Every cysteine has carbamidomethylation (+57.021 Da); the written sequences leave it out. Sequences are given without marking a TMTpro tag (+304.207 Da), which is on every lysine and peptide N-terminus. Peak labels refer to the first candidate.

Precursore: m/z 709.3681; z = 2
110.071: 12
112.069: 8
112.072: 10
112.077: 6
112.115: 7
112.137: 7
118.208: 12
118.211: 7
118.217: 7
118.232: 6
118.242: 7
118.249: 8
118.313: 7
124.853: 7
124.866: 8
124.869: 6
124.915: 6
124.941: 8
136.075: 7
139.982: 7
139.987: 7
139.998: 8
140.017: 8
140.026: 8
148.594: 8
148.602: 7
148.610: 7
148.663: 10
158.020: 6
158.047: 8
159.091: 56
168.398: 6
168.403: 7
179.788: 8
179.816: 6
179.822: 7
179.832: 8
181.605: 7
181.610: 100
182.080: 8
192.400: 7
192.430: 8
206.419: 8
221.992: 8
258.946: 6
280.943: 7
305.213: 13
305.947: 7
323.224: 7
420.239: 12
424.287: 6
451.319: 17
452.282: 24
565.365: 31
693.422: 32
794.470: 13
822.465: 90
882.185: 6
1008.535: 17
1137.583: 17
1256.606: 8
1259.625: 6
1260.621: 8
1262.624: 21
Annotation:
m/z 136.075: Y immonium
m/z 159.091: W immonium
m/z 182.080: y1+
m/z 305.213: tag ion
m/z 424.287: a1+
m/z 452.282: b1+
m/z 565.365: b2+
m/z 693.422: b3+
m/z 794.470: a4+
m/z 822.465: b4+
m/z 1008.535: b5+
m/z 1137.583: b6+
Rank 1: FLQEWEVY
Confidence: high
Explained intensity: 38%; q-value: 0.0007; Protein's organism: Homo sapiens

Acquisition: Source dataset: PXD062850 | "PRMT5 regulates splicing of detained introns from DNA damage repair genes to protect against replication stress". The sample was sourced from Homo sapiens. Conditions of this sample: material: Merkel cell carcinoma cells. The digestion used trypsin. Which instrument and fragmentation? Orbitrap Eclipse and HCD.